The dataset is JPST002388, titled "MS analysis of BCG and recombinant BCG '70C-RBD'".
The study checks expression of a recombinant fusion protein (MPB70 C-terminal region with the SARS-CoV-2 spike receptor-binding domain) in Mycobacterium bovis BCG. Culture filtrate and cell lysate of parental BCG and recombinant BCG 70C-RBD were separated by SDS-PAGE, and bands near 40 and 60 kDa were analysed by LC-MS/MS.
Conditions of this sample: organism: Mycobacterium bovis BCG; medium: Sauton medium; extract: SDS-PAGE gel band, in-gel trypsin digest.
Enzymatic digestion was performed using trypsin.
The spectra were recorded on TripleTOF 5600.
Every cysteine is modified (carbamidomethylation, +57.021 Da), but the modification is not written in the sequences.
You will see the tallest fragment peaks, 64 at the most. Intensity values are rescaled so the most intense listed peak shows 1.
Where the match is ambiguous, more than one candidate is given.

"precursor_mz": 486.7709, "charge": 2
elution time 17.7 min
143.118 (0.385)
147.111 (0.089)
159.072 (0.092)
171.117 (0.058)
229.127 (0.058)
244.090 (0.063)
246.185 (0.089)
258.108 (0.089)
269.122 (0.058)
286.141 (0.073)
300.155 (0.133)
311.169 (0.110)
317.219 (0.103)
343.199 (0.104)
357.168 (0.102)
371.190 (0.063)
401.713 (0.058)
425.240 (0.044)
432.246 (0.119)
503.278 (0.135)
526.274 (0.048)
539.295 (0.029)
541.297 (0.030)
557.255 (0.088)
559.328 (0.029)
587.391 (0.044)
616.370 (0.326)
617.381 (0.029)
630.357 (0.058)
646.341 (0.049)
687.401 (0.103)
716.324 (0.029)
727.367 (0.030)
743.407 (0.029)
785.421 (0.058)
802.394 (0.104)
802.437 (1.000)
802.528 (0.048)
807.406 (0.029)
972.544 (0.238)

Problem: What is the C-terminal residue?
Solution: Lysine, i.e. K.

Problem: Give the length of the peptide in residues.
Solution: Its length is 10 residues.

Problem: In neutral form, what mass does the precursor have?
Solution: 971.527 Da, the result of (m/z minus 1.00728) times 2.

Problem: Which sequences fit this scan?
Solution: GLN(deam)ALADAVK (confidence 99%)

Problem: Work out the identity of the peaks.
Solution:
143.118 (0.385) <a2+>
147.111 (0.089) <y1+>
159.072 (0.092) <unassigned>
171.117 (0.058) <b2+>
229.127 (0.058) <unassigned>
244.090 (0.063) <unassigned>
246.185 (0.089) <y2+>
258.108 (0.089) <int. ADA>
269.122 (0.058) <b3-NH3+>
286.141 (0.073) <b3+>
300.155 (0.133) <int. LN(deam)A>
311.169 (0.110) <unassigned>
317.219 (0.103) <y3+>
343.199 (0.104) <unassigned>
357.168 (0.102) <b4+>
371.190 (0.063) <int. N(deam)ALA>
401.713 (0.058) <y8++>
425.240 (0.044) <unassigned>
432.246 (0.119) <y4+>
503.278 (0.135) <y5+>
526.274 (0.048) <unassigned>
539.295 (0.029) <unassigned>
541.297 (0.030) <b6+>
557.255 (0.088) <unassigned>
559.328 (0.029) <unassigned>
587.391 (0.044) <unassigned>
616.370 (0.326) <y6+>
617.381 (0.029) <y6+ iso1>
630.357 (0.058) <unassigned>
646.341 (0.049) <unassigned>
687.401 (0.103) <y7+>
716.324 (0.029) <unassigned>
727.367 (0.030) <b8+>
743.407 (0.029) <unassigned>
785.421 (0.058) <y8-NH3+>
802.394 (0.104) <unassigned>
802.437 (1.000) <y8+>
802.528 (0.048) <unassigned>
807.406 (0.029) <unassigned>
972.544 (0.238) <p+>

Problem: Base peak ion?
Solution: m/z 802.437 is assigned as y8+, that is, the last 8 residues (NALADAVK), charge 1+.